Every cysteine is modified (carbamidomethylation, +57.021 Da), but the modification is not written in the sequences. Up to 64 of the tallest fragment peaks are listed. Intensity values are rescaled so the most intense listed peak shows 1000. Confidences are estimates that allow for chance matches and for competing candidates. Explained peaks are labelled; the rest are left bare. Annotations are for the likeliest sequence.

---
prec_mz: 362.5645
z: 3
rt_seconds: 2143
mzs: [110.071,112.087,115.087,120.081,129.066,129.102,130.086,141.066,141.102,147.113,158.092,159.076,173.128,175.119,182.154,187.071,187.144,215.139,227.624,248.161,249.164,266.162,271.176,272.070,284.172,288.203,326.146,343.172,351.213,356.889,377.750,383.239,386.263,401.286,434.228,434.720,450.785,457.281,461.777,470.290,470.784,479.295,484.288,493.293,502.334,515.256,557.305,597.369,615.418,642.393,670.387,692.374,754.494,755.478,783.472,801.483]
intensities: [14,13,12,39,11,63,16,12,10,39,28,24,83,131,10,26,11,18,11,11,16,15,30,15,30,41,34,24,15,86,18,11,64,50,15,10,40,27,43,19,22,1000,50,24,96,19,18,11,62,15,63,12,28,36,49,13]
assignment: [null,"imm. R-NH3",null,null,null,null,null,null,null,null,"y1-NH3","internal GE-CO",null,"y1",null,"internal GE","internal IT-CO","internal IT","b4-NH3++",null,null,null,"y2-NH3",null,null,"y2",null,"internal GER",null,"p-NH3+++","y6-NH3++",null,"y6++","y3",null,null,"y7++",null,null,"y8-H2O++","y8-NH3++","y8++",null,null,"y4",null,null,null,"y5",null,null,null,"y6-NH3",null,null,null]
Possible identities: {"KGERITLLR": 0.99}
Mods: none
Molecular formula: C47H88N16O13
Error: -0.0 ppm
Matched intensity: 68%
Cleavages seen: 8 of 8
Protein match: Sorbin and SH3 domain-containing protein 1 (SORBS1, Q9BX66)

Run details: The analysed material came from Homo sapiens. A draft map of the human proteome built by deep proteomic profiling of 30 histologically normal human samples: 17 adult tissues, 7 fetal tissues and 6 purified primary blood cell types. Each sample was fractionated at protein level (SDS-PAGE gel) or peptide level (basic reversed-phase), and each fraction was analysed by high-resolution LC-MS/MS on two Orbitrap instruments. The proteins had been digested by trypsin. Fragment ions were generated by HCD.